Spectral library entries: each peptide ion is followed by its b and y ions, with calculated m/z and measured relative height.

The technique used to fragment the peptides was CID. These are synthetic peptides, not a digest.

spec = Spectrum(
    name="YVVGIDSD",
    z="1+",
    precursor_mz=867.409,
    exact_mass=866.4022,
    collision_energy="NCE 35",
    peaks={
    263.139: (3, "b(2)"),
    336.104: (5, "y(3)"),
    362.207: (4, "b(3)"),
    419.229: (15, "b(4)"),
    449.188: (4, "y(4)"),
    506.209: (25, "y(5)"),
    532.313: (52, "b(5)"),
    605.278: (100, "y(6)"),
    647.340: (35, "b(6)"),
    704.346: (2, "y(7)"),
    734.372: (30, "b(7)")
}
)

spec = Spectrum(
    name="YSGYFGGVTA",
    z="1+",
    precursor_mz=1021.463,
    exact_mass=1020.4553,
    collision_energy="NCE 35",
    peaks={
    404.214: (2, "y(5)"),
    551.282: (14, "y(6)"),
    618.256: (9, "b(5)"),
    675.277: (5, "b(6)"),
    714.346: (13, "y(7)"),
    732.299: (10, "b(7)"),
    771.367: (6, "y(8)"),
    831.367: (100, "b(8)"),
    858.399: (3, "y(9)"),
    932.415: (32, "b(9)")
}
)

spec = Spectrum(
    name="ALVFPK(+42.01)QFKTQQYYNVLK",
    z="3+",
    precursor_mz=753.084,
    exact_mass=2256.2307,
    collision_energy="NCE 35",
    peaks={
    260.197: (4, "y(2)"),
    284.197: (16, "b(3)"),
    318.689: (1, "y(5)++"),
    359.265: (3, "y(3)"),
    431.265: (12, "b(4)"),
    464.250: (3, "y(7)++"),
    473.308: (10, "y(4)"),
    528.318: (8, "b(5)"),
    551.326: (11, "b(9)++"),
    578.803: (7, "y(9)++"),
    601.850: (13, "b(10)++"),
    636.372: (21, "y(5)"),
    665.880: (25, "b(11)++"),
    716.385: (2, "y(11)++"),
    729.909: (18, "b(12)++"),
    799.435: (31, "y(6)"),
    811.440: (20, "b(13)++"),
    865.467: (3, "y(13)++"),
    892.972: (13, "b(14)++"),
    913.994: (96, "y(14)++"),
    927.493: (33, "y(7)"),
    949.994: (6, "b(15)++"),
    987.528: (100, "y(15)++"),
    999.528: (35, "b(16)++"),
    1037.062: (69, "y(16)++"),
    1055.552: (25, "y(8)"),
    1101.646: (9, "b(9)"),
    1156.600: (16, "y(9)"),
    1202.693: (6, "b(10)"),
    1330.752: (2, "b(11)")
}
)

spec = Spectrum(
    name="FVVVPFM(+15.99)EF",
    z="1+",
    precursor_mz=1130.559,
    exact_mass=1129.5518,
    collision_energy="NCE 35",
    peaks={
    442.164: (4, "y(3)"),
    686.285: (100, "y(5)"),
    785.354: (14, "y(6)"),
    836.438: (6, "b(7)"),
    884.422: (2, "y(7)"),
    965.480: (15, "b(8)"),
    983.491: (1, "y(8)")
}
)

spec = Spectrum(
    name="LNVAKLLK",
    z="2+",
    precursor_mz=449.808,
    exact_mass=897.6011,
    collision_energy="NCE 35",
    peaks={
    147.113: (11, "y(1)"),
    228.134: (77, "b(2)"),
    260.197: (7, "y(2)"),
    327.203: (18, "b(3)"),
    336.244: (7, "y(6)++"),
    373.281: (16, "y(3)"),
    376.755: (1, "b(7)++"),
    393.266: (62, "y(7)++"),
    398.240: (8, "b(4)"),
    501.376: (13, "y(4)"),
    526.335: (4, "b(5)"),
    572.413: (84, "y(5)"),
    639.419: (10, "b(6)"),
    671.481: (100, "y(6)"),
    752.503: (25, "b(7)"),
    785.524: (17, "y(7)")
}
)

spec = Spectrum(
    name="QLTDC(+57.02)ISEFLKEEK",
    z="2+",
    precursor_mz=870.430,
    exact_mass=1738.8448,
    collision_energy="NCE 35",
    peaks={
    276.155: (12, "y(2)"),
    405.198: (25, "y(3)"),
    458.225: (12, "b(4)"),
    533.293: (25, "y(4)"),
    641.821: (100, "y(10)++"),
    646.377: (25, "y(5)"),
    749.858: (62, "y(12)++"),
    793.445: (38, "y(6)"),
    797.377: (25, "b(13)++"),
    806.400: (12, "y(13)++"),
    922.488: (25, "y(7)"),
    1009.520: (88, "y(8)"),
    1122.604: (25, "y(9)"),
    1282.635: (38, "y(10)"),
    1397.662: (12, "y(11)"),
    1498.709: (25, "y(12)")
}
)